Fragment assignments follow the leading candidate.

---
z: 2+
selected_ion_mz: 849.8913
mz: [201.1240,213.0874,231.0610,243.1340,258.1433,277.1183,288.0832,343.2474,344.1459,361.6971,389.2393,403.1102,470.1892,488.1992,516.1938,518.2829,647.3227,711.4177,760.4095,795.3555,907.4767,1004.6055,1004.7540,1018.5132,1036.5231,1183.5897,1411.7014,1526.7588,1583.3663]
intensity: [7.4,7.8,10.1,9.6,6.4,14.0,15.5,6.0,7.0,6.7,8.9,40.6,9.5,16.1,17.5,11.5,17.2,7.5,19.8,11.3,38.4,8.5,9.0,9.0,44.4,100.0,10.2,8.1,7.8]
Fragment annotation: y3 +LEK at 389.2393; y4 +E at 518.2829; y5 +E at 647.3227; y6 +L at 760.4095; y7 +F at 907.4767; y8 +E at 1036.5231; y9 +F at 1183.5897; y11 +DI at 1411.7014; b3 +GDD at 288.0832; b4 +D at 403.1102; b5 +I at 516.1938; y2-H2O at 258.1433; y8-H2O at 1018.5132; a5 at 488.1992; DD internal at 231.0610; LE internal at 243.1340; FE internal at 277.1183; DDI internal at 344.1459
Peptide call: GDDDIFEFLEELEK [very strong, 99%]
PTMs: none
Molecular formula: C76H111N15O29
Precursor mass error: +0.5 ppm
Share of listed intensity explained: 82%
Backbone bonds with an ion: 9 of 13
From protein: Maintenance of telomere capping protein 1 (MTC1, P47018)
Position in protein: 58-71
Taxon: Saccharomyces cerevisiae
Residues whose order the peaks leave open: G1-D3, L12-K14

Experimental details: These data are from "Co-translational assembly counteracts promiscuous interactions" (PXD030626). Sample from Saccharomyces cerevisiae. Experimental condition: material: affinity pull-down eluate. Cleavage enzyme: trypsin. For these measurements the instrument was Orbitrap Fusion Lumos. The software merged each recognised isotope cluster into one peak at charge 1.